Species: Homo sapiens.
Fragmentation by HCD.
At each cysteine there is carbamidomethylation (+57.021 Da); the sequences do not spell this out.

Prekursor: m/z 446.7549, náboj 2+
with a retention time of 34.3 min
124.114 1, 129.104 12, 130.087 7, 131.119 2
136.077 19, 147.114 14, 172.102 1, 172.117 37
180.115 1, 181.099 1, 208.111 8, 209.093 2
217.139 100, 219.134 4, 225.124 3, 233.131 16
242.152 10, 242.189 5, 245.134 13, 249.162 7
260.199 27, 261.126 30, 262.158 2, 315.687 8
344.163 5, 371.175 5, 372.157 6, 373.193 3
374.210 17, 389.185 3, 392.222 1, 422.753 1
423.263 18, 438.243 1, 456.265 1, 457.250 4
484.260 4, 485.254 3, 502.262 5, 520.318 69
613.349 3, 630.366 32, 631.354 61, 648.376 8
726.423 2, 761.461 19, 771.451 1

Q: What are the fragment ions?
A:
y1+ +K: 147.11
y2+ +L: 260.20
y3+ +Y: 423.26
y4+ +P: 520.32
y5+ +Q: 648.38
y6+ +L: 761.46
b2+ +ML: 245.13
b3+ +Q: 373.19
y1-H2O+: 129.10
y1-NH3+: 130.09
y2-H2O+: 242.19
y5-NH3+: 631.35
a2+: 217.14
precursor-NH3++: 438.24
int PY-CO: 233.13
int LQ: 242.15
int PY: 261.13
int PYL: 374.21
int QPY: 389.19
immonium Y: 136.08

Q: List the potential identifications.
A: MLQPYLK
Conf.: high

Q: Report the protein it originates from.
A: Phytanoyl-CoA hydroxylase-interacting protein (PHYHIP, Q92561), residues 159 to 165.